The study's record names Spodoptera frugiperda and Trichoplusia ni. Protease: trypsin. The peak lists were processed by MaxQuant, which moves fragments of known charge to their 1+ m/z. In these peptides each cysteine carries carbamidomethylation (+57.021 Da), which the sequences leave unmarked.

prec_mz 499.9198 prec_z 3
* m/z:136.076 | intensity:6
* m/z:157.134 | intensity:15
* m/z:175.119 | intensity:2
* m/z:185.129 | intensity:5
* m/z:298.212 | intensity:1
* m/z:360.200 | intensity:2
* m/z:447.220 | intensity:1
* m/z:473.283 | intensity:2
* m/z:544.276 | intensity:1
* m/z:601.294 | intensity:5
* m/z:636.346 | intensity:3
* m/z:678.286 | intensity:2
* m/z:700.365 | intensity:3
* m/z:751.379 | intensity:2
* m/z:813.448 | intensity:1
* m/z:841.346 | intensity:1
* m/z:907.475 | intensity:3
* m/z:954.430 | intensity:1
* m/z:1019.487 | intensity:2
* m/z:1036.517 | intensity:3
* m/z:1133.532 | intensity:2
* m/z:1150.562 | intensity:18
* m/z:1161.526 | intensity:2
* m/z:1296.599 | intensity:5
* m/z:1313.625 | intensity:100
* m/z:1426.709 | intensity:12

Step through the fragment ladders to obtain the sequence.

Neutral precursor mass: 1496.738 Da, from m/z 499.9198 at charge 3+.

y series, read from the C-terminus, beginning at water plus a proton (19.018):
y1 175.119: +156.101 = R
y3 360.200: +185.081 = tentatively A + N, or G + Q, order unknown
y4 473.283: +113.083 = L/I
y5 636.346: +163.063 = Y
y6 751.379: +115.033 = D
y7 907.475: +156.096 = R
y8 1036.517: +129.042 = E
y9 1150.562: +114.045 = N
y10 1313.625: +163.063 = Y
y11 1426.709: +113.084 = L/I
Last y -> MH+ (whole peptide): 71.04 = A

Partial sequence: ALYNERDYL(185.081 Da)R. L stands for leucine or isoleucine, which have the same mass.

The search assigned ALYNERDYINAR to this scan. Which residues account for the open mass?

NA accounts for the 185.081 gap (calc. 185.080).
The peptide's calculated mass is 1496.737 Da.

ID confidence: 99%
Explained peaks: 175.119 y1, 360.200 y3, 473.283 y4, 636.346 y5, 751.379 y6, 907.475 y7, 1036.517 y8, 1150.562 y9, 1313.625 y10, 1426.709 y11, 185.129 b2, 1019.487 y8-17, 1133.532 y9-17, 1296.599 y10-17, 157.134 a2, 136.076 Imm-Y